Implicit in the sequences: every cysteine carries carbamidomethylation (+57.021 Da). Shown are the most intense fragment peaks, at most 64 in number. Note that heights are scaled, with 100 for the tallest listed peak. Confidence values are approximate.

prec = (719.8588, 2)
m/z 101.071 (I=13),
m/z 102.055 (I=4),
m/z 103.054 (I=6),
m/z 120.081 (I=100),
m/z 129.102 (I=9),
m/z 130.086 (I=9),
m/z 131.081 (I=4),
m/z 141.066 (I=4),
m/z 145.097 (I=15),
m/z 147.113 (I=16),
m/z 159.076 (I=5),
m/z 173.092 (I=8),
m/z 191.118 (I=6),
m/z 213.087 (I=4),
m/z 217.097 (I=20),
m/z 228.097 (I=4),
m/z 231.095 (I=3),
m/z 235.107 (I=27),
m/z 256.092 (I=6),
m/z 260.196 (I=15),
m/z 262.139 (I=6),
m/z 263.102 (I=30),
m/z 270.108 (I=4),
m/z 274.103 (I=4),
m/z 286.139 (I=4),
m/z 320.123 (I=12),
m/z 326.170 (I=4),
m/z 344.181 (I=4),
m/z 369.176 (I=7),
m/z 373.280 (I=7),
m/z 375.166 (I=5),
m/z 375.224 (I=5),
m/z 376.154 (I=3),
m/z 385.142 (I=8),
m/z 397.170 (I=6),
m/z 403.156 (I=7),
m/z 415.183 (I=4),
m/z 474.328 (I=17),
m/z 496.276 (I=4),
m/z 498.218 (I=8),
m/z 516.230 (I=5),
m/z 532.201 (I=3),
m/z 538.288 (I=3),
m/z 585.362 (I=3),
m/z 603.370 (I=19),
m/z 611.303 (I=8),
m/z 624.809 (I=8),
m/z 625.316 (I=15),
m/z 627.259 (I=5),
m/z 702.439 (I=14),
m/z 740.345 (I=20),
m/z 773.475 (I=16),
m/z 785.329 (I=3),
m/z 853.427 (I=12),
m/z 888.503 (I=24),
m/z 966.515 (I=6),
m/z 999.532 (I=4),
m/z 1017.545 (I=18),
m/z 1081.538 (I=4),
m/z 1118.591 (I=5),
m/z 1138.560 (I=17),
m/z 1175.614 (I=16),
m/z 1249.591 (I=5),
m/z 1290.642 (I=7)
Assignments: [(147.11, "y1"), (262.14, "y2"), (375.22, "y3"), (538.29, "y4"), (625.32, "y5"), (740.35, "y6"), (853.43, "y7"), (966.52, "y8"), (1081.54, "y9"), (1138.56, "y10"), (173.09, "b2"), (129.10, "y1-H2O"), (130.09, "y1-NH3"), (1249.59, "y11-NH3"), (624.81, "y11-H2O(2+)"), (145.10, "a2"), (286.14, "internal GDL"), (101.07, "Imm-Q")]
Interpretation: TAQGDLIDSYLDK
Certainty: 0.99
Molecular formula: C62H99N15O24
Error: +3.0 ppm
Explained intensity: 26%
Bond coverage: 11 of 12
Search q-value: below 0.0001
Protein: ATP synthase subunit b (atpF, P95785)
Taxon: Streptococcus mutans
Neutral mass: 1437.703 Da
Stretches of unproven order: T1-A2
Likely interfering peptide: FDGTEDAVETIIK, charge 2, m/z 719.36; its peaks: y2 260.20, b2 263.10, b3 320.12, y3 373.28, y4 474.33, y5 603.37, y6 702.44, y7 773.48, y8 888.50, y9 1017.55, y10 1118.59, y11 1175.61, y12 1290.64

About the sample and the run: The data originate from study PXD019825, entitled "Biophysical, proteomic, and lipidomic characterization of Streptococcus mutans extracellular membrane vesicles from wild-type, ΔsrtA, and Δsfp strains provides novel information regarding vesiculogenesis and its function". Biological source: Streptococcus mutans serotype C. The peptides result from digestion with trypsin. Note that the instrument was Q Exactive HF.